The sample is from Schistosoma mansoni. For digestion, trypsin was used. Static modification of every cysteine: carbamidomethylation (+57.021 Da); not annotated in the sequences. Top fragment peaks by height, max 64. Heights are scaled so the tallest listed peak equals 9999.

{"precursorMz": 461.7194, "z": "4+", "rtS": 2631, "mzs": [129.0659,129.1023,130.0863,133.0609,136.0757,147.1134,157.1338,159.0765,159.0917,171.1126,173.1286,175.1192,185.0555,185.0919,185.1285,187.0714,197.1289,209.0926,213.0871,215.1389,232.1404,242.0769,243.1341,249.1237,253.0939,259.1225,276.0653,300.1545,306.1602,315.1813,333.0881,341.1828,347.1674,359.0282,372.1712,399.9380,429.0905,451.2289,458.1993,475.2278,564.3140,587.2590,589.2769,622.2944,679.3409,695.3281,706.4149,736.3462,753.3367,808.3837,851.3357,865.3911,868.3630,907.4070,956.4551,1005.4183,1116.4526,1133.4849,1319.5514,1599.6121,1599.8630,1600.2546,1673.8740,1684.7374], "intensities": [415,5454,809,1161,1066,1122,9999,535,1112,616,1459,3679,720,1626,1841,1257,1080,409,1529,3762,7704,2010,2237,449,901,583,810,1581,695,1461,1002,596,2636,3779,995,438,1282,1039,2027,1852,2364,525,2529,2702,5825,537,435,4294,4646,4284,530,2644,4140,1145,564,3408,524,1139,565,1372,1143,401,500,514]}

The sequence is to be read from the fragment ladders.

The precursor at m/z 461.7194 with charge 4+ has a neutral mass of 1842.848 Da.

With water plus a proton (19.018) as the starting point, the y ladder from the C-terminus reads:
y1 175.1192: +156.1014 = R
y2 232.1404: +57.0212 = G
y3 347.1674: +115.0270 = D
y4 475.2278: +128.0604 = Q
y5 622.2944: +147.0666 = F
y6 753.3367: +131.0423 = M
y7 868.3630: +115.0263 = D
y8 1005.4183: +137.0553 = H
y9 1133.4849: +128.0666 = Q
y10 1319.5514: +186.0665 = W
Final y -> MH+: 524.30 = residues left unassigned

These steps get as far as [524.30]WQHDMFQDGR, leaving the gaps open.

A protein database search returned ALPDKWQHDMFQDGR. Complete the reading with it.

524.30: ALPDK, 524.296 by calculation
Total: 1842.847 Da calculated, 1842.848 Da from the precursor.

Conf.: 99%
Peaks accounted for: 175.1192 y1 +R | 232.1404 y2 +G | 347.1674 y3 +D | 475.2278 y4 +Q | 622.2944 y5 +F | 753.3367 y6 +M | 868.3630 y7 +D | 1005.4183 y8 +H | 1133.4849 y9 +Q | 1319.5514 y10 +W | 185.1285 b2 +AL | 458.1993 y4-NH3 | 851.3357 y7-NH3 | 1116.4526 y9-NH3 | 157.1338 a2 | 185.0919 internal PD-CO | 213.0871 internal PD | 253.0939 internal HD | 315.1813 internal KW | 341.1828 internal PDK | 159.0917 imm. W